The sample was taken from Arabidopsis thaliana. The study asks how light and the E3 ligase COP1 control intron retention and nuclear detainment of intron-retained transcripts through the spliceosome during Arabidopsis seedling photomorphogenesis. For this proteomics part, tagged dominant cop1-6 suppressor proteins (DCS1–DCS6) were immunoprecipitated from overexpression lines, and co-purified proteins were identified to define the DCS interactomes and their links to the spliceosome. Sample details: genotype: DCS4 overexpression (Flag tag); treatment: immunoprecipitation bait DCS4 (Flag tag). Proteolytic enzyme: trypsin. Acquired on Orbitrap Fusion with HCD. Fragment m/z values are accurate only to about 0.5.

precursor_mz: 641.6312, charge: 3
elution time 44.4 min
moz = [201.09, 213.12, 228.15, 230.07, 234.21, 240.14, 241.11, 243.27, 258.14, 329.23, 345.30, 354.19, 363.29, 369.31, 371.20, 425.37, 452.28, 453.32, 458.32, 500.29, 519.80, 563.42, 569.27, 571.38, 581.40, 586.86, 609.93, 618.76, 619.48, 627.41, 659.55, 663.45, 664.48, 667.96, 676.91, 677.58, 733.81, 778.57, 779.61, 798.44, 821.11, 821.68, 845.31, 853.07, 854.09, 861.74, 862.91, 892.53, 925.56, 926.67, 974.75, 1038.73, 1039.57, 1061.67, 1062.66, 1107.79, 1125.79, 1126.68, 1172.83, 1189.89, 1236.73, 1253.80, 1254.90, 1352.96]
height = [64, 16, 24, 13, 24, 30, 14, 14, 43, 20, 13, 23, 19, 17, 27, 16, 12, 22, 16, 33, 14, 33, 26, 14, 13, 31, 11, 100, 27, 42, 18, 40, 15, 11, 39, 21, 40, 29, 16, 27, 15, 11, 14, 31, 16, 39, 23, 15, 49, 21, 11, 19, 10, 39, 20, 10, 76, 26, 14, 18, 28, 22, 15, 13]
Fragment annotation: 234.21 [y2], 363.29 [y3], 500.29 [y4], 663.45 [y5], 778.57 [y6], 925.56 [y7], 1038.73 [y8], 519.80 [y8^2], 1125.79 [y9], 563.42 [y9^2], 1253.80 [y10], 627.41 [y10^2], 676.91 [y11^2], 733.81 [y12^2], 861.74 [y14^2], 201.09 [b2], 329.23 [b3], 458.32 [b4], 571.38 [b5], 798.44 [b7], 345.30 [y3-H2O], 664.48 [y5+i], 779.61 [y6+i], 1039.57 [y8+i], 1126.68 [y9+i], 1254.90 [y10+i]
Shortlist:
#1 AEQELVQSLM(ox)DYHESK (near certain, 99%)
PTMs: oxidation on M10 | Chemical formula: C81H127N21O31S | Theoretical neutral mass: 1921.8728 Da | Precursor error: -0.5 ppm | Share of listed intensity explained: 48% | Precursor neutral mass: 1921.872 Da | Order not shown by the fragments: A1-E2, S15-K16